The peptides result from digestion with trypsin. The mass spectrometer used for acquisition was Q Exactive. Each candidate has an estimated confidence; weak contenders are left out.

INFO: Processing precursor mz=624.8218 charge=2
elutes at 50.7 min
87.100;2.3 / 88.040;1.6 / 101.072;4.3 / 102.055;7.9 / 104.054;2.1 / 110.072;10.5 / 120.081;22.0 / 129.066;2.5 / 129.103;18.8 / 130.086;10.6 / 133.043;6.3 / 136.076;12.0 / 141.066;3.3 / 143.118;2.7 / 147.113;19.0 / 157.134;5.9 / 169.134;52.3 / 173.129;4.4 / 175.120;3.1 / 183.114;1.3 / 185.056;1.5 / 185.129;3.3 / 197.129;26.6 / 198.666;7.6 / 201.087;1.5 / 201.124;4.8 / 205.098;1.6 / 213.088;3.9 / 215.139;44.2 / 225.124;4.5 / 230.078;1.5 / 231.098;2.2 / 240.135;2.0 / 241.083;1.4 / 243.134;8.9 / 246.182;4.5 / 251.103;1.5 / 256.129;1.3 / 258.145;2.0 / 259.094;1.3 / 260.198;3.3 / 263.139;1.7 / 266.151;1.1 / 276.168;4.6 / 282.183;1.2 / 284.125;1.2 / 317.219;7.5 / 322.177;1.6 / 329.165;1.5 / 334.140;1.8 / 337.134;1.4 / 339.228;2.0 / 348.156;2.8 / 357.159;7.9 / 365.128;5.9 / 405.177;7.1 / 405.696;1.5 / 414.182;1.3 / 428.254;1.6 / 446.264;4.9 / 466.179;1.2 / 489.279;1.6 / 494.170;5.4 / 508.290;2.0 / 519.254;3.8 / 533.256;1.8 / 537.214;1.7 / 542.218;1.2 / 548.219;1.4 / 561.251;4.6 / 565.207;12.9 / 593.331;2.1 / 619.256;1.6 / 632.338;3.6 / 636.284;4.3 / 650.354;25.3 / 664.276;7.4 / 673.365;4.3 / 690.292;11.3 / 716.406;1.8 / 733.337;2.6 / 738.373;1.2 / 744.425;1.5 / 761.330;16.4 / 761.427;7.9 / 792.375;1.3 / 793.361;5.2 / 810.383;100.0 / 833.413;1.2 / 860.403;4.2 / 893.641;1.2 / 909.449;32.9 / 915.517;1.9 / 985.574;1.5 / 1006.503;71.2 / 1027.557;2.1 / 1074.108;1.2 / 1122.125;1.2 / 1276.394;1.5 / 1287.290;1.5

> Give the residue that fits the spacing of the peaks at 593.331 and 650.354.
They sit 57.023 apart, and that matches glycine (G) (residue mass 57.021).

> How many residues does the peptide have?
Residues: 11.

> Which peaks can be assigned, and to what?
y1 (147.113), y2 (246.182), y3 (317.219), y4 (446.264), y5 (593.331), y6 (650.354), y7 (810.383), y7²⁺ (405.696), y8 (909.449), y9 (1006.503), b2 (243.134), y1-H2O (129.103), y1-NH3 (130.086), y4-H2O (428.254), y6-H2O (632.338), y7-H2O (792.375), y7-NH3 (793.361), b2-H2O (225.124), b3-H2O (322.177), a1 (102.055), a2 (215.139), PV-CO internal (169.134), PV internal (197.129), EA internal (201.087), GF internal (205.098), GFE internal (334.140), FEA internal (348.156), PVC(+57.02) internal (357.159), C(+57.02)GF internal (365.128), GFEA internal (405.177), PVC(+57.02)G internal (414.182), C(+57.02)GFE internal (494.170), PVC(+57.02)GF internal (561.251), PVC(+57.02)GFE internal (690.292), imm F (120.081), imm C(cam) (133.043)

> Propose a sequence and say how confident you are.
ELPVC(+57.02)GFEAVK
Probability: 99%
Other candidates: none in contention